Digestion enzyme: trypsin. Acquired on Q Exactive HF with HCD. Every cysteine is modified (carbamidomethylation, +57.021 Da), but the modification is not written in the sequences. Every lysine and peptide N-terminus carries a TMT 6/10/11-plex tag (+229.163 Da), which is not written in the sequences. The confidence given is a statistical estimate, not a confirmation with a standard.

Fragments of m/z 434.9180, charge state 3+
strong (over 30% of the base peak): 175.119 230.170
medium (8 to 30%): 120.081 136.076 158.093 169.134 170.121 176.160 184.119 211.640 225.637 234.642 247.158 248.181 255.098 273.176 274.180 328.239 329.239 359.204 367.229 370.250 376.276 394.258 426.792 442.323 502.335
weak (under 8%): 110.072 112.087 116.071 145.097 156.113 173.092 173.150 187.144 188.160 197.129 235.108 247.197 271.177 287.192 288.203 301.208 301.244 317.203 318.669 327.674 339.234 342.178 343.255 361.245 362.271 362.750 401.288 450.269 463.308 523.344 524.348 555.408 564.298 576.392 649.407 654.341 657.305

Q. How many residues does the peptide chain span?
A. The peptide is 9 residues long.

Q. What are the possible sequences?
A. HTADFTLLR (confidence 99%)

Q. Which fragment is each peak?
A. [(110.072, "Imm-H"), (112.087, "Imm-R-NH3"), (120.081, "Imm-F"), (158.093, "y1-NH3"), (175.119, "y1"), (184.119, "b1(2+)"), (225.637, "b2-H2O(2+)"), (230.170, "whole tag"), (234.642, "b2(2+)"), (271.177, "y2-NH3"), (288.203, "y2"), (318.669, "b4-H2O(2+)"), (327.674, "b4(2+)"), (339.234, "a1"), (367.229, "b1"), (401.288, "y3"), (450.269, "b2-H2O"), (502.335, "y4"), (649.407, "y5"), (654.341, "b4")]

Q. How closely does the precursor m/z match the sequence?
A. The theoretical value, m/z 434.9171, yields a relative error of +2.1 ppm.

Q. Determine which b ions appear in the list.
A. b1, b2 and b4.